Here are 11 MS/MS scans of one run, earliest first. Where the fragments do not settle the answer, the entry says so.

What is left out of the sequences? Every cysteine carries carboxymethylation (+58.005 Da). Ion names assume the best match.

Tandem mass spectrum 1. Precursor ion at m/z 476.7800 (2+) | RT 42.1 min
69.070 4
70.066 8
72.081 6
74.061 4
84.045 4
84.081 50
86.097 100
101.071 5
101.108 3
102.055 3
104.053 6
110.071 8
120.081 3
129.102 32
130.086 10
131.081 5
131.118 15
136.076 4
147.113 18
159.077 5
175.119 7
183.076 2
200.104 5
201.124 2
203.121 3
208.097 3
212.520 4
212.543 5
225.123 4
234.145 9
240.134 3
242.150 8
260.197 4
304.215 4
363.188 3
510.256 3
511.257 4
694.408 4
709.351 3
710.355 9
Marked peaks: 147.113 is y1; 260.197 is y2; 694.408 is y6; 129.102 is y1-18; 130.086 is y1-17; 240.134 is b2-18; 101.108 is a1; 84.045 is Imm-E-18; 84.081 is Imm-K-17; 86.097 is Imm-L/I; 102.055 is Imm-E; 136.076 is Imm-Y
Best match: KEISYAIK with an M+1 precursor - 0.55; or none of these - 0.45

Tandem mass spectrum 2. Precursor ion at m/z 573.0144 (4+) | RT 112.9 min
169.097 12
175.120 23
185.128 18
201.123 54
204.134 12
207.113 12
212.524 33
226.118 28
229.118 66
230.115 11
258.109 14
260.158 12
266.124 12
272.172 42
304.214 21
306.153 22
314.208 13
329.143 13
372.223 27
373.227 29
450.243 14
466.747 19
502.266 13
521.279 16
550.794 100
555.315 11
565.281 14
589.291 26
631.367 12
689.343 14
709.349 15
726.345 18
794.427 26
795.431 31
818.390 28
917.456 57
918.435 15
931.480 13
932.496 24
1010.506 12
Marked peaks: 175.120 is y1; 589.291 is y5; 726.345 is y6; 266.124 is b2; 450.243 is b4; 521.279 is b5
Best match: HQLAASSQDMIDHEHPESTR - 0.90
Mods: none
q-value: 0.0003
Source protein: Spectrin beta chain (SPTBN2, A0A8I3WMR6)
Specificity: one end was not made by the enzyme

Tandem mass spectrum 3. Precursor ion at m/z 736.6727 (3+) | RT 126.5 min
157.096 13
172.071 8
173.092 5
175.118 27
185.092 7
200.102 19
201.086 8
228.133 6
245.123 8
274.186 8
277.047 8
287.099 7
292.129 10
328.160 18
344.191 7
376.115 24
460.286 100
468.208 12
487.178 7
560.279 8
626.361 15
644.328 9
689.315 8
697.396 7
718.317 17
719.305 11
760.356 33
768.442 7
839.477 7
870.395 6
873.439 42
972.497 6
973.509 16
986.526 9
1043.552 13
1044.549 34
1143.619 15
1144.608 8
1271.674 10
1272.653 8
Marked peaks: 626.361 is y5; 697.396 is y6; 768.442 is y7; 839.477 is y8; 870.395 is y17^2+; 185.092 is b2; 468.208 is b5; 157.096 is a2
Best match: SPPGEPGPCSSNAEAAAPERPK with an M+1 precursor - 0.90
Mods: only the fixed ones
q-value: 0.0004
Source protein: CRACD like (CRACDL, A0A8I3VW19)

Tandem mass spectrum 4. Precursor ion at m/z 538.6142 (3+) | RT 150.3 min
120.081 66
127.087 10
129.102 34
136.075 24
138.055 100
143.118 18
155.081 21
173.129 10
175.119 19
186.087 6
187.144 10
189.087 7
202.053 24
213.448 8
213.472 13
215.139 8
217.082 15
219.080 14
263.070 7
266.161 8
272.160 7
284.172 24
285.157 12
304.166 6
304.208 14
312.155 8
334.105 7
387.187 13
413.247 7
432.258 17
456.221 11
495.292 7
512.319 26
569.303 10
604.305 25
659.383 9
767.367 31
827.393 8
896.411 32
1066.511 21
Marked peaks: 284.172 is y2; 456.221 is y4; 569.303 is y5; 285.157 is y5^2+; 827.393 is y7; 413.247 is b4; 512.319 is b5; 659.383 is b6; 129.102 is y1-18; 266.161 is y2-18; 495.292 is b5-17; 120.081 is Imm-F
Best match: KVGQVFQEELGN[Deamidated]HK - 0.98
Mods: deamidation on N12
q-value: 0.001
Source protein: 2',3'-cyclic-nucleotide 3'-phosphodiesterase (CNP, A0A8I3X301)

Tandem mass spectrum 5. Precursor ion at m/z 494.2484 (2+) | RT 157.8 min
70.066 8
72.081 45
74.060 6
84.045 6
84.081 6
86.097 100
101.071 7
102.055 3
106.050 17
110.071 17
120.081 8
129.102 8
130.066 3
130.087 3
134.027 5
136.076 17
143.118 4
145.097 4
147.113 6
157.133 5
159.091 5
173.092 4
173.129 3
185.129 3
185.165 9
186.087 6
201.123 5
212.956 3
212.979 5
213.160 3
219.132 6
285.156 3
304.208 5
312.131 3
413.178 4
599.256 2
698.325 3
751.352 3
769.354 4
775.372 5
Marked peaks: 106.050 is y1; 219.132 is y2; 312.131 is b3; 413.178 is b4; 599.256 is b5; 698.325 is b6; 769.354 is b7; 201.123 is y2-18; 751.352 is b7-18; 157.133 is int(AL-28); 185.129 is int(AL); 72.081 is Imm-V; 74.060 is Imm-T; 86.097 is Imm-L/I; 110.071 is Imm-H; 159.091 is Imm-W
Best match: SSHTWVALS - 0.99
Mods: none
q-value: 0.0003
Specificity: one end was not made by the enzyme

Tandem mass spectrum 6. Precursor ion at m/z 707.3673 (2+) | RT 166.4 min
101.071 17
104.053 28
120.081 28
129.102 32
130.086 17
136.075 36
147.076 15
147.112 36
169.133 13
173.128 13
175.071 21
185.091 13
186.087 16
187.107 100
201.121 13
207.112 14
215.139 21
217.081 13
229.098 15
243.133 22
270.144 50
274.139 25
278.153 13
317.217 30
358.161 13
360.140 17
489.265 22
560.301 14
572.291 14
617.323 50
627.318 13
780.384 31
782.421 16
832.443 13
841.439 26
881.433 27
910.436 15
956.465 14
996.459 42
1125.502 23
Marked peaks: none made
Best match: not identified

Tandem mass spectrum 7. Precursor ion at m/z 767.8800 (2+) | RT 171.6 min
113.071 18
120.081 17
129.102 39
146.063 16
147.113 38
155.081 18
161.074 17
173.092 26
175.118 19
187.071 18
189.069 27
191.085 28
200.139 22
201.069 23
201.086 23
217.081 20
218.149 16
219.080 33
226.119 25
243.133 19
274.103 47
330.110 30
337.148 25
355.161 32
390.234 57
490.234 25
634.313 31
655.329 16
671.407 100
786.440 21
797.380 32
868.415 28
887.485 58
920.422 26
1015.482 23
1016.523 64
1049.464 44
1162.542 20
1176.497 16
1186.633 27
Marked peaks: 147.113 is y1; 218.149 is y2; 390.234 is y4; 671.407 is y7; 786.440 is y8; 887.485 is y9; 1016.523 is y10; 1186.633 is y12; 219.080 is b2; 129.102 is y1-18; 200.139 is y2-18; 201.069 is b2-18; 330.110 is b3-18; 191.085 is a2; 155.081 is int(TA-18); 173.092 is int(TA); 187.071 is int(EG); 217.081 is int(SE); 243.133 is int(LE); 274.103 is int(SEG)
Best match: MSEGLETDPAITAAK with an M+1 precursor - 0.99
Mods: none
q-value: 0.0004
Source protein: Ras-related protein Rab-3 (RAB3C, U3CWY4)

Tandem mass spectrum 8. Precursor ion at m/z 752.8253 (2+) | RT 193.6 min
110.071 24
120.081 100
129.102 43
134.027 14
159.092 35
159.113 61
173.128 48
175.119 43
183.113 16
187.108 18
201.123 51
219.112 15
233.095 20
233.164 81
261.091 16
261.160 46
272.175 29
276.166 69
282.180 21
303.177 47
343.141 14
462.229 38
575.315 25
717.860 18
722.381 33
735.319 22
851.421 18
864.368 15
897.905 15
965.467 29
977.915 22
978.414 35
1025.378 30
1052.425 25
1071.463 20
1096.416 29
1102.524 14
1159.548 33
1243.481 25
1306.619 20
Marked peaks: 175.119 is y1; 303.177 is y2; 735.319 is y6; 864.368 is y7; 1025.378 is y8; 1096.416 is y9; 1243.481 is y10; 261.160 is b2; 233.164 is a2; 120.081 is Imm-F
Best match: FLFACETESDQR with an M+1 precursor - 0.99
Mods: only the fixed ones
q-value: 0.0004
Source protein: ArfGAP with dual PH domains 1 (ADAP1, A0A8I3X4W1)

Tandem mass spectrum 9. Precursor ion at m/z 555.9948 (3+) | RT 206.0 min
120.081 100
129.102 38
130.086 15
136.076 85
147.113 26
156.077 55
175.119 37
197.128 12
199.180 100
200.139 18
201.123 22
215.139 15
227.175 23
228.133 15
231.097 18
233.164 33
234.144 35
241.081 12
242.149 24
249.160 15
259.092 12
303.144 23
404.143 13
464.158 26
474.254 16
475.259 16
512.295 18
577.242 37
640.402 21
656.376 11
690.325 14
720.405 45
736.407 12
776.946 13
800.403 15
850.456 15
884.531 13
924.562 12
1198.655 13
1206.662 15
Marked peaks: 147.113 is y1; 234.144 is y2; 640.402 is y6; 924.562 is y8; 1198.655 is y10; 656.376 is y11^2+; 720.405 is y13^2+; 776.946 is y14^2+; 227.175 is b2; 129.102 is y1-18; 130.086 is y1-17; 215.139 is y4-17^2+; 199.180 is a2; 242.149 is int(LGA)
Best match: LLGALCLQRPPLVSK - 0.99
Mods: only the fixed ones
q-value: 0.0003

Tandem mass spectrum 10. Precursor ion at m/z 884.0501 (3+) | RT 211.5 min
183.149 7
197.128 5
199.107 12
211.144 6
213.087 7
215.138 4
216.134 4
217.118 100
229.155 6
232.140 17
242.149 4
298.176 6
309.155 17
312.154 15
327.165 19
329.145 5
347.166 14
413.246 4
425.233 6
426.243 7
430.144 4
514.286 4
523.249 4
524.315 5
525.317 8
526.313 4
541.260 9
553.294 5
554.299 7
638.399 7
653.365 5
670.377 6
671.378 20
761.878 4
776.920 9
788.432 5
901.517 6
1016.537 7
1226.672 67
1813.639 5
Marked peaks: 217.118 is y2; 514.286 is y5; 329.145 is b4; 1813.639 is b16; 199.107 is y2-18; 298.176 is y3-18
Best match: AAADLM[Oxidation]TYCDAHACEDPLITPVPT - 0.60; or none of these - 0.40

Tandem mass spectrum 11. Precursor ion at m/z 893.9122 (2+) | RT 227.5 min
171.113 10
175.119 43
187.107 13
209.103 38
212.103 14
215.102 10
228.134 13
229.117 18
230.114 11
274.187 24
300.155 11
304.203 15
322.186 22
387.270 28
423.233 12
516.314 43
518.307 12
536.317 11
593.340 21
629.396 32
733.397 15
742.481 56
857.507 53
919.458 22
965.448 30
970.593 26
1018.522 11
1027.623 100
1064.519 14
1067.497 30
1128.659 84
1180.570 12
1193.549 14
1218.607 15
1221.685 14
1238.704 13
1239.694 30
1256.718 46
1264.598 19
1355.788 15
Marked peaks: 175.119 is y1; 1067.497 is y9; 1180.570 is y10
Best match: SDFADAITELEDAFSR - 0.50; or none of these - 0.50

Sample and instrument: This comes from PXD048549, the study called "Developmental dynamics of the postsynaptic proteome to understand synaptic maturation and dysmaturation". Species in the dataset: Callithrix jacchus and Mus musculus. Recorded for this sample: health: normal; time: adult; extract: postsynaptic density fraction. The proteins were cleaved with trypsin. Run on Q Exactive HF-X, fragmented with HCD.